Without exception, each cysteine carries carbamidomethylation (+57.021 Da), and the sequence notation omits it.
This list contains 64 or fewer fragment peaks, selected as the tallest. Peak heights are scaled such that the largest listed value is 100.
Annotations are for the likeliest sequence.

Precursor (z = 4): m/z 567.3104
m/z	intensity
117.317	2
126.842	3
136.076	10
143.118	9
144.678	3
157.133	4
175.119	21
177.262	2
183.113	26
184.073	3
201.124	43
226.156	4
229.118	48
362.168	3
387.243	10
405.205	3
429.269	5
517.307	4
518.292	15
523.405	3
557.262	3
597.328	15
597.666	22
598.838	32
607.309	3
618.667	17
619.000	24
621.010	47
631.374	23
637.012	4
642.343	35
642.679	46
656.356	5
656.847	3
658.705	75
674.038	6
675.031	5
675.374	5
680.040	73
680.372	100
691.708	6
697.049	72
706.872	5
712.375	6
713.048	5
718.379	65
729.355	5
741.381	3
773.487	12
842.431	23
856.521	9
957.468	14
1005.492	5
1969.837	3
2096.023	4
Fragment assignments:
m/z 680.372: y17^3 isotope
m/z 680.040: y17^3
m/z 718.379: y18^3
m/z 229.118: b2
m/z 642.679: y16^3 isotope
m/z 201.124: a2
m/z 642.343: y16^3
m/z 619.000: y15^3 isotope
m/z 631.374: y5
m/z 175.119: y1
m/z 618.667: y15^3
m/z 518.292: y4
m/z 136.076: imm Y
m/z 405.205: y3
Likeliest peptide: LDLAGRELTDYLM[Oxidation]KILTER
Match confidence: strong
PTMs: oxidation on M13
Chemical formula: C99H168N26O32S
Error: +3.8 ppm
Matched intensity: 52%
Backbone bonds with an ion: 8 of 18

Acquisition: Derived from Homo sapiens. Experimental condition: material: prostate tissue, FFPE radical prostatectomy; extract: whole cell protein extract, FASP digest; method: super-SILAC spike-in, SAX fractionation, Q Exactive. Proteins were digested with trypsin. Fragmentation type: HCD.